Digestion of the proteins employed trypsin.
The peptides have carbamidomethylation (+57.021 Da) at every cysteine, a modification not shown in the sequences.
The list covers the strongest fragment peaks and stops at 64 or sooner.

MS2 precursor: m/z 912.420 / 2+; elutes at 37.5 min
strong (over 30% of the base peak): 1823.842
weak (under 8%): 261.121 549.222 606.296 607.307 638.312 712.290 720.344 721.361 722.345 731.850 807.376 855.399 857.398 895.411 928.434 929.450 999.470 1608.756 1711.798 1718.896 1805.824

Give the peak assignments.
606.296 is y5+ | 720.344 is y6+ | 857.398 is y7+ | 928.434 is y8+ | 999.470 is y9+ | 638.312 is y11++ | 1608.756 is y14+ | 855.399 is y15++ | 549.222 is b5+ | 712.290 is b6+ | 722.345 is y13-H2O++ | 1823.842 is p+

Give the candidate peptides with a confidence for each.
NTFGEYLAAHNMTQAR
Confidence: almost certain

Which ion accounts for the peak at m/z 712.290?
m/z 712.290 is assigned as b6+, that is, the first 6 residues (NTFGEY), charge 1+.